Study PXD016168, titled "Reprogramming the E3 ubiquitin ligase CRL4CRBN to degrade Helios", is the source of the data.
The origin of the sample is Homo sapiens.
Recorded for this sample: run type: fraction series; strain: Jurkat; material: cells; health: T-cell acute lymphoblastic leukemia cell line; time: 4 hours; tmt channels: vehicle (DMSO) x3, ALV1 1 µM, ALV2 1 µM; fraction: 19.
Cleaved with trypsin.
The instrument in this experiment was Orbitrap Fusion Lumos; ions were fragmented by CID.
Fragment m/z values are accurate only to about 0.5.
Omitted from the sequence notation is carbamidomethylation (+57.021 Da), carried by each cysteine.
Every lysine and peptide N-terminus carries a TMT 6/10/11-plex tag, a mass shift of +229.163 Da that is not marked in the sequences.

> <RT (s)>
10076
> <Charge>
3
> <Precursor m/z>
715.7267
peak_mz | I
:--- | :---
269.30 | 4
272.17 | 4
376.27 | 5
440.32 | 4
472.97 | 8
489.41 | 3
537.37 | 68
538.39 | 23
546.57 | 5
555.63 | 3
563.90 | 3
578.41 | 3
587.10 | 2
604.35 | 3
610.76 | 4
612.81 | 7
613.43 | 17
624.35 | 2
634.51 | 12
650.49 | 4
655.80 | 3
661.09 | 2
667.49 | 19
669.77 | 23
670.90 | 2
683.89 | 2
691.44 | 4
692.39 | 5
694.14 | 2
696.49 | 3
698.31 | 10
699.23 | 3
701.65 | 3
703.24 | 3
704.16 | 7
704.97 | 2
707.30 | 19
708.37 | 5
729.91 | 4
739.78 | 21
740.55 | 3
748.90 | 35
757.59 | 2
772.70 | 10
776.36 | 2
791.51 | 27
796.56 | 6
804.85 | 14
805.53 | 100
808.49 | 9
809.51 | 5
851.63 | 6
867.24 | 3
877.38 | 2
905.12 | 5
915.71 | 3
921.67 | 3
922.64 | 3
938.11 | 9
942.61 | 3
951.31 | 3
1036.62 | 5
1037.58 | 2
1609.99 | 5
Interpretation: D[Dehydrated]NHLLGTFDLTGIPPAPR (prob. 55%) or DNHLLGT[Dehydrated]FDLTGIPPAPR (prob. 25%) or none of these (prob. 20%)
Same sequence; the site is what is uncertain.
Fragment assignments for the leading candidate:
| m/z | ion |
|---|---|
| 272.17 | y2 |
| 440.32 | y4 |
| 537.37 | y5 |
| 269.30 | y5++ |
| 650.49 | y6 |
| 707.30 | y7 |
| 808.49 | y8 |
| 921.67 | y9 |
| 1036.62 | y10 |
| 578.41 | b3 |
| 691.44 | b4 |
| 612.81 | b9++ |
| 669.77 | b10++ |
| 804.85 | b13++ |
| 791.51 | y8-NH3 |
| 739.78 | b12-H2O++ or b12-NH3++ |
| 538.39 | y5 iso1 |
| 708.37 | y7 iso1 |
| 809.51 | y8 iso1 |
| 1037.58 | y10 iso1 |